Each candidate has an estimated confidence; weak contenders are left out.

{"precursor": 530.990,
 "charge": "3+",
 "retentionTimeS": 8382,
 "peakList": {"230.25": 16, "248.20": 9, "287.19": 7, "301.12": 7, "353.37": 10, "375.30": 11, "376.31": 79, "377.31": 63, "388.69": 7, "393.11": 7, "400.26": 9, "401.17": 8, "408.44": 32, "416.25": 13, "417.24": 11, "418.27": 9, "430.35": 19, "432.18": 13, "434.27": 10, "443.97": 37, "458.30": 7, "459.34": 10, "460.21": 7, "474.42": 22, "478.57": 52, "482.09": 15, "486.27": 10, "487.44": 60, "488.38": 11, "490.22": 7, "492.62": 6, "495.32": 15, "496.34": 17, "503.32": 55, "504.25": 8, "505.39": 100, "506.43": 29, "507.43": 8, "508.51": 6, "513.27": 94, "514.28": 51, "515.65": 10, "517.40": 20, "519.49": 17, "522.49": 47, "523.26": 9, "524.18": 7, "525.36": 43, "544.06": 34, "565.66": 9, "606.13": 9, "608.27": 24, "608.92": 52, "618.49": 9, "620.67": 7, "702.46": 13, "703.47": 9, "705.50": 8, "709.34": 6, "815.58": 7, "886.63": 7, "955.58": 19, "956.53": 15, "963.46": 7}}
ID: (+229.16)-MEVLIASLEK(+229.16), 99%
Protein: Separin (ESPL1, Q14674) | Neutral mass: 1589.948 Da
Matched peaks:
mz,ion
376.31,y1
505.39,y2
618.49,y3
705.50,y4
353.37,y4++
388.69,y5++
490.22,b2
702.46,b4
815.58,b5
408.44,b5++
886.63,b6
443.97,b6++
487.44,b7++
544.06,b8++
608.27,b9++
955.58,b7-H2O
478.57,b7-H2O++
525.36,parent-H2O+++
506.43,y2 isotope

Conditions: The sample originates from Homo sapiens. The proteins underwent trypsin digestion. Peptides were fragmented with CID and the spectra were recorded on Orbitrap Fusion Lumos. Expect fragment mass errors of up to 0.5 m/z.